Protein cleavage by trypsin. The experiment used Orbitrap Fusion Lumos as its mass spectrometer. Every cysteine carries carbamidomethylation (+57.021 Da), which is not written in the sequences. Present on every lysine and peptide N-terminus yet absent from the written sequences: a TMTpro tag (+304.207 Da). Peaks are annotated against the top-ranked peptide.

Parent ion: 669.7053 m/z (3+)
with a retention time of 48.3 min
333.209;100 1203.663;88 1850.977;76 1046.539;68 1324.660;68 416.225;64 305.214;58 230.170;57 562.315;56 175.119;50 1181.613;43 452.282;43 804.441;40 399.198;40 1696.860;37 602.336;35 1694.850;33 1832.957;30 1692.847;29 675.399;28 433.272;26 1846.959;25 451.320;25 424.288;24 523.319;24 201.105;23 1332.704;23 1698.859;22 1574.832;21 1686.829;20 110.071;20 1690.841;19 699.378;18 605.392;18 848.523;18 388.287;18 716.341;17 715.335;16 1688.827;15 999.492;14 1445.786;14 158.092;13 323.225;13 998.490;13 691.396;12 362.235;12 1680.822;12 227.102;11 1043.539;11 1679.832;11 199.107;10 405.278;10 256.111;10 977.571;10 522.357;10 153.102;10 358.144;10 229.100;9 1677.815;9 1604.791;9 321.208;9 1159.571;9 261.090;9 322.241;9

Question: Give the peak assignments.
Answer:
- y1 +R, 175.119
- y4 +PGS, 416.225
- y5 +K, 848.523
- y6 +E, 977.571
- y8 +PE, 1203.663
- y8++, 602.336
- y9 +E, 1332.704
- y10 +L, 1445.786
- y11 +E, 1574.832
- b1 +Q, 433.272
- b2 +E, 562.315
- b3 +L, 675.399
- b4 +E, 804.441
- b7 +PEE, 1159.571
- y1-NH3, 158.092
- y4-NH3, 399.198
- a1, 405.278
- internal-EEK, 691.396
- intact tag, 305.214

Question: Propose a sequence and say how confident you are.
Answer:
* QELEPEEKPGSR (99%)

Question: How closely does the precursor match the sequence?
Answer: The calculated m/z equals 669.7049; accordingly, the error equals +0.6 ppm.

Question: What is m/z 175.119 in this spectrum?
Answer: m/z 175.119: y1, the last residue (R), charge 1+.

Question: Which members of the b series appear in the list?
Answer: b1, b2, b3, b4 and b7.

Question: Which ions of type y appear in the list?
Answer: y1, y4, y5, y6, y8, y9, y10 and y11.